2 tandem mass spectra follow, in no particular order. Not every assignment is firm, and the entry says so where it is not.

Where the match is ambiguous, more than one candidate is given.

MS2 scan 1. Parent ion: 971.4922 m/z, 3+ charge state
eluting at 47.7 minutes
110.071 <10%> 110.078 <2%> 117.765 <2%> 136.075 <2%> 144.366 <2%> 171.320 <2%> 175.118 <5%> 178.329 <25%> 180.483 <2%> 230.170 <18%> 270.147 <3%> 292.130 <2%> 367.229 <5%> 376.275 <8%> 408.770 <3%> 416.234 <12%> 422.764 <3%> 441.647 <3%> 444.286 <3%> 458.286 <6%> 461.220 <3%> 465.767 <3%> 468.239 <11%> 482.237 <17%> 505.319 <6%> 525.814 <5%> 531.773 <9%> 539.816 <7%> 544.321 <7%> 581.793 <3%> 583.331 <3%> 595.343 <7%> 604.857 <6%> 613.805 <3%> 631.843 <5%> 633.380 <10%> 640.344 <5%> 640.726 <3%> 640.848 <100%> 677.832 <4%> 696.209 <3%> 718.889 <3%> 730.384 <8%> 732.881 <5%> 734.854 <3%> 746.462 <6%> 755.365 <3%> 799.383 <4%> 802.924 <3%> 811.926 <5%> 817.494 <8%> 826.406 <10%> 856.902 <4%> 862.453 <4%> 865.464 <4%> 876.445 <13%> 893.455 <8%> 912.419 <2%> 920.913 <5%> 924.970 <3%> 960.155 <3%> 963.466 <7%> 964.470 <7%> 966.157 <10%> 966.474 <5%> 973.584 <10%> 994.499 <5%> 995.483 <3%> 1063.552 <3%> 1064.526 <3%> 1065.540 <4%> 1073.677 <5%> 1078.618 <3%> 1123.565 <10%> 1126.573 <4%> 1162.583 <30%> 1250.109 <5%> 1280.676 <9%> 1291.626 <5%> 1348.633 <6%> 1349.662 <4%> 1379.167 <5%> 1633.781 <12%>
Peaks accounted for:
376.275 → y1 +K[TMT6plex]
505.319 → y2 +E
633.380 → y3 +Q
746.462 → y4 +I
817.494 → y5 +A
973.584 → y7 +GV
367.229 → b1 +[TMT6plex]-H
595.343 → b3 +ID
755.365 → b4 +C[Carbamidomethyl]
826.406 → b5 +A
963.466 → b6 +H
482.237 → b6++
531.773 → b7++ +V
734.854 → b10++ +YQN[Deamidated]
799.383 → b11++ +E
920.913 → b13++ +NE
110.071 → imm. H
136.075 → imm. Y
230.170 → intact tag
964.470 → b6 iso1
Match: [TMT6plex]-HIDC[Carbamidomethyl]AHVYQN[Deamidated]ENEVGVAIQEK[TMT6plex] 0.55; or [TMT6plex]-HIDC[Carbamidomethyl]AHVYQ[Deamidated]NENEVGVAIQEK[TMT6plex] 0.40
Same sequence; the site is what is uncertain.
Neutral mass: 2911.455 Da

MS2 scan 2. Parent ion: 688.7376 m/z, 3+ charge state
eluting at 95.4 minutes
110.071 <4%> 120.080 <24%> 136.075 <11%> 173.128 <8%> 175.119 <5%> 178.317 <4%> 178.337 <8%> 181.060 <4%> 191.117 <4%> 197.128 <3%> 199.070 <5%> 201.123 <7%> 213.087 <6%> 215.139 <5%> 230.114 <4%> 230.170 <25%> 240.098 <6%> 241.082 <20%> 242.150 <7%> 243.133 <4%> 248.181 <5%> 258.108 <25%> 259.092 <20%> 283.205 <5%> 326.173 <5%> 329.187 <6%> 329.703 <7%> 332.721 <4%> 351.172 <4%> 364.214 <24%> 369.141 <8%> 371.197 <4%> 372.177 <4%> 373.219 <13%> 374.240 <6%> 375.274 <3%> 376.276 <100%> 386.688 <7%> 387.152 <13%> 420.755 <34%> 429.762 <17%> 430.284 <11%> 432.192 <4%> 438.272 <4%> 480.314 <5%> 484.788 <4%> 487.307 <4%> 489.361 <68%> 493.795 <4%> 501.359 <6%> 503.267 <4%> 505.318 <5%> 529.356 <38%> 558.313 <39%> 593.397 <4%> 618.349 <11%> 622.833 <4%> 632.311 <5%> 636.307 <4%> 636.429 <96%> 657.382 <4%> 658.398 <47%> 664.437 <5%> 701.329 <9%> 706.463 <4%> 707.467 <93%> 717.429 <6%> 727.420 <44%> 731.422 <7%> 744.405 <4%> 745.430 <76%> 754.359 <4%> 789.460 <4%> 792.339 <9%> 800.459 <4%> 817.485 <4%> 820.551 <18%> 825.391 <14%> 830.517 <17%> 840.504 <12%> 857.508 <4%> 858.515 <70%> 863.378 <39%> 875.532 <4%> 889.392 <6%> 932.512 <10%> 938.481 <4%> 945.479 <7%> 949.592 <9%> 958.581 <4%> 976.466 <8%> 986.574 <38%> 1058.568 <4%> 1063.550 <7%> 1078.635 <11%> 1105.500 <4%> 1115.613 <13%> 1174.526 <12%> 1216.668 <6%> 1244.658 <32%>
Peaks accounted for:
376.276 → y1 +K[TMT6plex]
489.361 → y2 +L
636.429 → y3 +F
707.467 → y4 +A
820.551 → y5 +I
949.592 → y6 +E
1078.635 → y7 +E
430.284 → b1 +[TMT6plex]-K[Lactyl]
529.356 → b2 +V
658.398 → b3 +E
329.703 → b3++
745.430 → b4 +S
373.219 → b4++
858.515 → b5 +L
429.762 → b5++
986.574 → b6 +Q
493.795 → b6++
1115.613 → b7 +E
558.313 → b7++
1244.658 → b8 +E
622.833 → b8++
727.420 → b4-H2O
364.214 → b4-H2O++
840.504 → b5-H2O
420.755 → b5-H2O++
484.788 → b6-H2O++
501.359 → a2
830.517 → a5
958.581 → a6
1216.668 → a8
173.128 → internal SL-CO
201.123 → internal SL
215.139 → internal EI-CO
230.114 → internal QE-CO
240.098 → internal QE-H2O
241.082 → internal EE-H2O
242.150 → internal LQ
243.133 → internal EI
258.108 → internal QE
259.092 → internal EE
369.141 → internal QEE-H2O
372.177 → internal EEI
387.152 → internal QEE
120.080 → imm. F
230.170 → intact tag
Match: [TMT6plex]-K[Lactyl]VESLQEEIAFLK[TMT6plex] 0.75
Neutral mass: 2063.191 Da

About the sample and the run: The biological material was derived from Homo sapiens. Recorded for this sample: material: cultured cells. Proteins were proteolysed with trypsin. The instrument in this experiment was Orbitrap Fusion Lumos; ions were fragmented by HCD.